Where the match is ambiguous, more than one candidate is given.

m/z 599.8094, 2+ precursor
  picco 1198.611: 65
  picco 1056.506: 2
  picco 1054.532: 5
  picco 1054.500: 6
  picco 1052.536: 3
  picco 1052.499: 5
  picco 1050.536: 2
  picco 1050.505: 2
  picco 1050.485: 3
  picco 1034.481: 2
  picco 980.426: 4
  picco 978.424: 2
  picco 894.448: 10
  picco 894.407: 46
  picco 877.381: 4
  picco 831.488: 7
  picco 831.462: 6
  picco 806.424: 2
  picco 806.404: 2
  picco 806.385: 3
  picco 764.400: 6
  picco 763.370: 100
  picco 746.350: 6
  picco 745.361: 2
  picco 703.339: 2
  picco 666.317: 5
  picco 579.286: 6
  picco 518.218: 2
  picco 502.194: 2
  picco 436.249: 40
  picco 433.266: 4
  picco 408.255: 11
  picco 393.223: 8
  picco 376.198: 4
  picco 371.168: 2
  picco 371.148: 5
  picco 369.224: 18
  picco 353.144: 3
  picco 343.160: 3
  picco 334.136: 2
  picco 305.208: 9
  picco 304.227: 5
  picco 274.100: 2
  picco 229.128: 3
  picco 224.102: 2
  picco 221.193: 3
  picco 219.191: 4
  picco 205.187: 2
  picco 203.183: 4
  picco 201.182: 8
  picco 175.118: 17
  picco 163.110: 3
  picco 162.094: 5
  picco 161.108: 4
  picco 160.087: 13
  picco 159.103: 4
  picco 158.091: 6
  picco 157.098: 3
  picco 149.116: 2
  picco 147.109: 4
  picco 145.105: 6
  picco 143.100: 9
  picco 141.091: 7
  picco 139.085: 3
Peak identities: 158.091 = y1-NH3, 175.118 = y1, 229.128 = y2-NH3, 274.100 = int(SGE), 334.136 = int(GEF), 376.198 = y3-NH3, 393.223 = y3, 408.255 = a1, 436.249 = b1, 518.218 = int(PSGEF), 579.286 = y5, 666.317 = y6, 745.361 = y7-H2O, 746.350 = y7-NH3, 763.370 = y7, 806.404 = b5, 1198.611 = precursor
Call: (+304.21)-MPSGEFAR
Confidence: secure, 99%
Modifications: an iTRAQ 8-plex tag on the N-terminus | Chemical formula: C45[13C]7H83N14[15N]O15S | Theoretical neutral mass: 1197.6119 Da | Precursor error: -6.4 ppm | Matched intensity: 52% | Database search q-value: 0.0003 | Protein match: Proliferating cell nuclear antigen (Pcna, P17918) | Position in protein: 139-146 | Species: Mus musculus | Neutral mass: 1197.604 Da | Order not shown by the fragments: G4-E5, F6-A7

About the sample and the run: The sample comes from Mus musculus. Experimental condition: material: cultured fibroblast cells; time: 24 h treatment; medium: DMEM with 10% fetal bovine serum; mixed in run: normal NIH-3T3 and Ras-transformed NIH-3T3 cells treated with vehicle (DMSO), geldanamycin, PU-H71 or pochoxime A. The peptides result from digestion with trypsin. The instrument in this experiment was TripleTOF 5600.